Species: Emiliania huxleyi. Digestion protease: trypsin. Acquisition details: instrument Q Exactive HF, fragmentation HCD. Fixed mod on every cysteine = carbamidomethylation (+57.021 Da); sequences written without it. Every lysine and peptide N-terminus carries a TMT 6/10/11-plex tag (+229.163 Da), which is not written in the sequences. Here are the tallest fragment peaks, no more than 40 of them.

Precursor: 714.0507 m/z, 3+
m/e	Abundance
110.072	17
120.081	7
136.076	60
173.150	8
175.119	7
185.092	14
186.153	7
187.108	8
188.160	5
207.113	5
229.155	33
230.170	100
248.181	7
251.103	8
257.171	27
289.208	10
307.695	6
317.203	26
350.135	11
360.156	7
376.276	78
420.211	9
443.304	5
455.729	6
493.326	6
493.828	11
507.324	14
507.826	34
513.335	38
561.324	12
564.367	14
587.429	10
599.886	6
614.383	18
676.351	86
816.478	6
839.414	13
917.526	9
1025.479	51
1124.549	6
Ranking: {"SPFDYADVVTTTTHK": "firm"}
Modifications: only the fixed ones | Chemical formula: C91[13C]8H152N20[15N]2O30 | Calculated monoisotopic mass: 2139.1254 Da | Share of listed intensity explained: 73% | Measured neutral mass: 2139.130 Da | Residues the ladder does not order: P2-F3, A6-D7
Matched peaks: 230.170 -> tag ion, 676.351 -> b4, 376.276 -> y1, 136.076 -> imm. Y, 1025.479 -> b7, 513.335 -> y2, 257.171 -> y2++, 317.203 -> b1, 614.383 -> y3, 110.072 -> imm. H, 839.414 -> b5, 561.324 -> b3, 350.135 -> DYA internal, 289.208 -> a1, 917.526 -> y6, 120.081 -> imm. F, 360.156 -> PFD internal, 1124.549 -> b8, 816.478 -> y5, 307.695 -> y3++